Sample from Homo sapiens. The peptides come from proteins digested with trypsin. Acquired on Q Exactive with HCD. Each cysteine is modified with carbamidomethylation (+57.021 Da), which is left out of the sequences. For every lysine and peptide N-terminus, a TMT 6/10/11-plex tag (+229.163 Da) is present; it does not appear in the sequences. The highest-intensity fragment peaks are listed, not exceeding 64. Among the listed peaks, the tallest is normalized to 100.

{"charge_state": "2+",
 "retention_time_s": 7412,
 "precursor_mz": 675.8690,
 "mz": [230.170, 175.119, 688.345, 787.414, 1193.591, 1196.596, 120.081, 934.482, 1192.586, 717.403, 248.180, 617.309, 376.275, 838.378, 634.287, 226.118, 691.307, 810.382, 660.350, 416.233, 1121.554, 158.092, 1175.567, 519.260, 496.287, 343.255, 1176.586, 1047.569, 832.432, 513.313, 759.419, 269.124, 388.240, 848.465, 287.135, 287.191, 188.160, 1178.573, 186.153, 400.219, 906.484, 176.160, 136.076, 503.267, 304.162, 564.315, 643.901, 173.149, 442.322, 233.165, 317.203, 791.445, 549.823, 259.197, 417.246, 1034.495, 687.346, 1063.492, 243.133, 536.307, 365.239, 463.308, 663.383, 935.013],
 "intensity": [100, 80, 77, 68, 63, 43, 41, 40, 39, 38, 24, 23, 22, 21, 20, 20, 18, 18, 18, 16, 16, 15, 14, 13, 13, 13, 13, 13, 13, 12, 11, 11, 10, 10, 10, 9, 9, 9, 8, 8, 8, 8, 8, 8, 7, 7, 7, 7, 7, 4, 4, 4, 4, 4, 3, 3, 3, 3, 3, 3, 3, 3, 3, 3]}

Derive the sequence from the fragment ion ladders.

The 2+ precursor at m/z 675.8690 corresponds to a neutral mass of 1349.723 Da.

y series | from C-terminus | start H2O + H+ (19.018):
y1 175.119: +156.101 = R
y2 304.162: +129.043 = E
y3 417.246: +113.084 = L/I
y4 564.315: +147.069 = F
y5 663.383: +99.068 = V
y(n) 791.445: +128.062 = a mass that would fit Q, or A + G
y(n) 848.465: +57.020 = G
Delta (MH+ - last y): 502.27 = a mass that would fit C(+57.02) + L/I, or S + W, after taking off the terminal +229.16

Take a proton (1.007) as the start and read the b series from the N-terminus:
b1 287.191: +286.184 = G with the terminal +229.16
b2 416.233: +129.042 = E
b3 503.267: +87.034 = S
b(n) 617.309: +114.042 = tentatively N, or G + G
b(n) 688.345: +71.036 = A
b(n) 787.414: +99.069 = V
b(n) 934.482: +147.068 = F
b(n) 1047.569: +113.087 = L/I
Delta (MH+ - H2O - last b): 285.15 = a mass that would fit E + R, or V + W

Between the cleavages of b 617.309 and y 791.445, by the precursor mass: 57.02 = G

The match is GESGGAVFLER (calculated mass 1349.714 Da). The masses do not tell L from I, so that choice is not read from the ladders.

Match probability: 0.90
Peaks accounted for: 120.081 -> immonium F; 158.092 -> y1-NH3; 175.119 -> y1; 230.170 -> whole tag; 243.133 -> LE internal; 259.197 -> a1; 287.135 -> y2-NH3; 287.191 -> b1; 304.162 -> y2; 388.240 -> a2; 400.219 -> y3-NH3; 416.233 -> b2; 417.246 -> y3; 503.267 -> b3; 564.315 -> y4; 617.309 -> b5; 660.350 -> a6; 663.383 -> y5; 688.345 -> b6; 759.419 -> a7; 787.414 -> b7; 791.445 -> y7; 848.465 -> y8; 906.484 -> a8; 934.482 -> b8; 1047.569 -> b9